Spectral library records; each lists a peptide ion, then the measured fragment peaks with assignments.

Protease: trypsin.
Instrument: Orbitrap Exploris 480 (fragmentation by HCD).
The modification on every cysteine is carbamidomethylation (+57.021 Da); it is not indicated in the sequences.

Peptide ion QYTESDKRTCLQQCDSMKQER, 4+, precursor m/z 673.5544
-----
101.0711:4 [a1]
102.0551:2 [immonium E]
129.1024:6
133.0434:5 [immonium C(cam)]
169.0974:2
175.1191:4 [y1]
187.1078:4
215.1026:6
246.1241:2
247.1070:5
264.1342:7 [a2]
274.1215:2 [b2-H2O]
274.1873:10
276.0651:2
292.1295:3 [b2]
375.1288:2
376.1507:2 [b3-NH3]
389.6977:6 [y6^2]
432.2198:3 [y3]
526.2738:3
560.3199:3 [y4]
585.7902:2
596.2605:3
600.7742:3 [y19^4]
601.0239:4 [y19^4 13C]
601.9299:5
650.3107:2
650.9745:2
651.3051:3
656.6470:20 [y15^3]
664.5643:3
664.7997:11
665.0465:13
665.2930:11
665.5343:4
667.6386:2
669.0616:38
669.3018:99 [precursor-NH3^4]
669.5482:100 [precursor-NH3^4 13C]
669.7942:61 [precursor-NH3^4 13C2]
670.0360:17
706.2685:6 [b6-H2O]
707.3370:6
723.9990:6 [y17^3]
761.3394:2
762.8451:2
763.3470:2
767.0112:5 [y18^3]
771.8528:8
778.3891:2 [y6]
795.0266:3
800.6992:20 [y19^3]
801.6811:5
822.3762:12
855.0563:4 [y20^3]
873.3577:2
893.4082:3 [y7]
893.8814:2
894.3878:2
902.3928:12
948.8987:3 [b15-NH3^2]
951.9039:2
959.9056:12
1053.4484:2 [y8]
-----
Probability correct: 0.99

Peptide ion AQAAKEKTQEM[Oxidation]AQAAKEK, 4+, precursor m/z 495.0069
-----
101.0714:20 [immonium Q]
102.0552:14 [immonium E]
129.1024:56 [y1-H2O]
147.1127:19 [y1]
152.0568:9
177.2368:8
183.0767:22 [b2-NH3]
200.1034:80 [b2]
200.1410:10
216.4333:8
258.1469:9 [y2-H2O]
271.1408:21 [b3]
273.6663:10 [y5^2]
411.5381:11 [b11^3]
440.8902:12
470.2417:11 [b9-NH3^2]
472.9937:15
473.2444:19
474.7580:9
475.0049:17
475.2882:16 [y4]
477.7532:14
479.0030:44
479.2581:26
485.7188:9
486.2457:24
486.4977:18
490.4986:11 [precursor-H2O^4]
490.7520:30 [precursor-NH3^4]
491.0038:34 [precursor-NH3^4 13C]
517.2529:10
540.2721:10
542.9118:10
543.7786:10
545.9443:12 [y14^3]
546.3264:53 [y5]
548.2574:12
563.9515:9
565.2583:10
566.2849:12 [y10-H2O^2]
569.6248:17 [y15^3]
569.9647:26 [y15^3 13C]
571.9800:24
572.3088:29
581.9410:9
582.2668:11
587.3064:10
587.6337:18
593.3098:64 [y16^3]
593.6432:100 [y16^3 13C]
609.6368:9
616.8000:18 [b11^2]
617.3088:22
625.6255:10
630.6509:20
630.9937:13
639.3315:10
643.8145:12 [b12-NH3^2]
660.8358:22
661.3498:12
674.3772:12 [y6]
754.3708:14 [y13^2]
818.4207:12 [y14^2]
-----
Probability correct: 0.99

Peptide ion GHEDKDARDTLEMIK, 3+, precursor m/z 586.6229
-----
101.0711:12
102.0552:17 [immonium E]
104.0530:12 [immonium M]
110.0714:19 [immonium H]
120.0811:13
129.1025:81 [y1-H2O]
130.0866:24 [y1-NH3]
136.0760:18
143.1183:7
147.1130:47 [y1]
167.0931:15 [a2]
175.1194:10
178.0616:13
195.0880:49 [b2]
240.1338:6
251.1505:5
260.1972:11 [y2]
288.2030:7
324.1293:11 [b3]
391.2376:6 [y3]
428.7045:13
439.1558:6 [b4]
538.7926:100 [y9^2]
548.6058:12
558.3356:9
560.3054:6
567.6153:12 [y14^3]
568.2439:6
569.3215:12
570.3007:15
574.9427:21
577.2861:12
577.7623:10
578.2771:5
580.6153:10 [precursor-H2O^3]
580.9485:13 [precursor-NH3^3]
604.3188:6
606.8120:6
628.8270:5
647.3494:9
660.3551:10 [y11^2]
664.2673:10 [b6-H2O]
666.7919:5
675.3077:5 [b12-H2O^2]
682.2779:31 [b6]
684.3134:48 [b12^2]
686.3483:7
689.3524:6
711.8338:10
717.8669:11 [y12^2]
718.3726:15 [y12^2 13C]
732.3246:7
737.3067:6
749.3021:6
749.8320:43 [b13^2]
753.8762:12
773.3869:8 [y13-H2O^2]
773.8776:7 [y13-NH3^2]
782.3886:47 [y13^2]
794.3483:5
806.3768:12 [b14^2]
817.3885:9
930.4797:5
1304.5844:5
-----
Probability correct: 0.99

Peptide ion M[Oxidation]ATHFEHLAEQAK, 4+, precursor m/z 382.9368
-----
101.0714:16 [immonium Q]
102.0551:21 [immonium E]
110.0714:60 [immonium H]
120.0811:21 [immonium F]
129.1025:53 [y1-H2O]
130.0866:18 [y1-NH3]
136.0757:8
147.1129:24 [y1]
183.1001:20
197.0981:8
201.0878:6
218.1503:18 [y2]
260.1255:10
269.4579:10
307.1512:7
328.2002:6 [y3-H2O]
329.1848:16 [y3-NH3]
330.8315:5
344.8516:10
346.2087:8 [y3]
353.4170:8
357.5108:21
358.1859:8 [y9^3]
362.4339:11
362.6803:12
362.9307:10
366.9365:100 [precursor-CH4SO^4]
367.1883:82 [precursor-CH4SO^4 13C]
371.5151:12
373.8466:6
378.6824:6 [precursor-NH3^4]
378.9308:6 [precursor-NH3^4 13C]
381.1691:8
389.6848:24
394.7176:11
395.1646:15
398.7189:9 [y7^2]
403.6830:65
403.8677:8 [y10^3]
414.1767:6 [internal-HFE]
423.6992:6
425.2280:7
426.2136:6
437.5556:12 [y11^3]
440.2163:7
457.2437:11 [y4-H2O]
460.2242:15
464.5622:7
464.8960:9
473.2275:6
475.2518:32 [y4]
487.2285:7
495.7440:8
516.7777:6
517.2828:9
536.7716:11 [y9^2]
546.2896:49 [y5]
551.7545:6
552.2526:6
560.2640:8
652.2723:8
659.3715:9 [y6]
669.3071:6
733.3052:7 [b6]
-----
Probability correct: 0.98